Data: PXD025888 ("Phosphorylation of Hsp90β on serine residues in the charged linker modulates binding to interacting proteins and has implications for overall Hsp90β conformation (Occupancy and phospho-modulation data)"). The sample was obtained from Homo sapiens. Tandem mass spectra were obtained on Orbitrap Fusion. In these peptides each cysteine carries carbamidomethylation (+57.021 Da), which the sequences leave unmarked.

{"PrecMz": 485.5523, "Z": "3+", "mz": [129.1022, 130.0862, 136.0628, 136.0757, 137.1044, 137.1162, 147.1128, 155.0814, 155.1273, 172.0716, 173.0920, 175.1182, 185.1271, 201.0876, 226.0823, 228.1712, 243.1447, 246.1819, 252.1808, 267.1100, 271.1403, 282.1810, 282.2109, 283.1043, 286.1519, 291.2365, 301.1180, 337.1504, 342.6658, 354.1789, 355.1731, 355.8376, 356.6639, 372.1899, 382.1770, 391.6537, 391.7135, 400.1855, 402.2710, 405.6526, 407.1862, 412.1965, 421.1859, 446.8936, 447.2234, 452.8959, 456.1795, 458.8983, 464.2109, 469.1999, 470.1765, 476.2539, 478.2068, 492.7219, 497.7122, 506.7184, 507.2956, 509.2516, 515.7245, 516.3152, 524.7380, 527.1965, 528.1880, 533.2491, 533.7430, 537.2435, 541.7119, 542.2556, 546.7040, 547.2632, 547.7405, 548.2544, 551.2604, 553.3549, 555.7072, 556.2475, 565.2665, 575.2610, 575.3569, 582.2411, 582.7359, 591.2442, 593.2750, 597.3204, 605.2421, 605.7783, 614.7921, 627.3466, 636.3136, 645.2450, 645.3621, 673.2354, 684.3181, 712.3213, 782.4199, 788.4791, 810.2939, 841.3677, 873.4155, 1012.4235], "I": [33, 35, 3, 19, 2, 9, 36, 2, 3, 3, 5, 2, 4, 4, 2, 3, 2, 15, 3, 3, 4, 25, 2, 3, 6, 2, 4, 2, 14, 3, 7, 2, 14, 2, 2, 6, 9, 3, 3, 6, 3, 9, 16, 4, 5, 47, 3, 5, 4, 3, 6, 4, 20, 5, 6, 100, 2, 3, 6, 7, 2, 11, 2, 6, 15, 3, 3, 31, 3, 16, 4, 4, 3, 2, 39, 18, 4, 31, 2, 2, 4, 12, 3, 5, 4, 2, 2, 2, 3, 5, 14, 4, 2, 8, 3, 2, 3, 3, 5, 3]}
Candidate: RES(+79.97)GYHENGVVK
ID confidence: 99%
PTMs: phosphorylation on S3
Chemical formula: C58H92N19O23P
Calculated monoisotopic mass: 1453.6351 Da
Intensity explained: 66%
Species: Homo sapiens
Observed mass: 1453.635 Da
Assignments: 129.10: y1-18, 130.09: y1-17, 136.08: imm(Y), 147.11: y1, 172.07: int. NG, 228.17: y2-18, 246.18: y2, 267.11: int. HE, 271.14: int. NGV, 283.10: int. ENG-18, 286.15: b2, 301.12: int. ENG, 355.17: b3-98, 356.66: b6-98(2+), 391.71: y7(2+), 400.19: int. ENGV, 402.27: y4, 405.65: b6(2+), 412.20: b4-98, 421.19: b7-98(2+), 452.90: precursor-98(3+), 470.18: b7(2+), 478.21: b8-98(2+), 506.72: b9-98(2+), 516.32: y5, 527.20: b8(2+), 546.70: b9-18(2+), 555.71: b9(2+), 556.25: b10-98(2+), 575.26: b5-98, 605.24: b10(2+), 605.78: b11-98(2+), 627.35: y6-18, 645.25: a5, 645.36: y6, 673.24: b5, 712.32: b6-98, 782.42: y7, 810.29: b6, 841.37: b7-98, 1012.42: b9-98